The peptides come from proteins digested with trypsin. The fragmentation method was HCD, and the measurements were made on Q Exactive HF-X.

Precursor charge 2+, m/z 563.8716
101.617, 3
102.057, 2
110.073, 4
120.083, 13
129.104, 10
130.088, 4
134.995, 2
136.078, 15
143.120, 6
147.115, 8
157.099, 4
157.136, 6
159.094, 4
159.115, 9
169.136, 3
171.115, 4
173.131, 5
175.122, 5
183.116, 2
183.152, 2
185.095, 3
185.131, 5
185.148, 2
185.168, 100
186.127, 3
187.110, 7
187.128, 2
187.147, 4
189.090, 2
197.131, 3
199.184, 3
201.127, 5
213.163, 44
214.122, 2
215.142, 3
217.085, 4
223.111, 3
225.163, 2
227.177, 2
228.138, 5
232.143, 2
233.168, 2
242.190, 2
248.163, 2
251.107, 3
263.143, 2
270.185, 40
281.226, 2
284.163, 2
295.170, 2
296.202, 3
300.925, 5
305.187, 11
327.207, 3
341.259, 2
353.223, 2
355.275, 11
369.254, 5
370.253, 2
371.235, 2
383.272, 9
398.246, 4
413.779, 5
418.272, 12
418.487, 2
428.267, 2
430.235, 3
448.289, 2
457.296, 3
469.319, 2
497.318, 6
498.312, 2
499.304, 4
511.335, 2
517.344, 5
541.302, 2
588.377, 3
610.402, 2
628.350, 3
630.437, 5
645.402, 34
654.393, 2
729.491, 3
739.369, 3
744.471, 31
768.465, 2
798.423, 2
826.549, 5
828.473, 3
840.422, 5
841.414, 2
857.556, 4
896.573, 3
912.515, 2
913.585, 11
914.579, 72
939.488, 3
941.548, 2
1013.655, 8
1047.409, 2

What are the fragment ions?
147.115	y_1 +K
248.163	y_2 +T
305.187	y_3 +G
418.272	y_4 +I
517.344	y_5 +V
588.377	y_6 +A
645.402	y_7 +G
744.471	y_8 +V
857.556	y_9 +L
914.579	y_10 +G
1013.655	y_11 +V
213.163	b_2 +IV
270.185	b_3 +G
383.272	b_4 +L
610.402	b_7 +VGA
129.104	y_1-H2O
130.088	y_1-NH3
896.573	y_10-H2O
185.168	a_2
242.190	a_3
355.275	a_4
143.120	internal-GL-CO
157.099	internal-VG
171.115	internal-GL
228.138	internal-VGA
327.207	internal-GLVG
369.254	internal-VGLV
371.235	internal-VIGT

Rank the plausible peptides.
IVGLVGAVIGTK
Confidence: 0.99

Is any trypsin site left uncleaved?
It has none.

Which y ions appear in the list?
y1, y2, y3, y4, y5, y6, y7, y8, y9, y10 and y11.

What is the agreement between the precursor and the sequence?
Theory gives m/z 563.8633; the error is then +14.6 ppm.

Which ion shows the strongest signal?
That's a_2 at m/z 185.168, in other words the first 2 residues (IV), charge 1+, minus CO.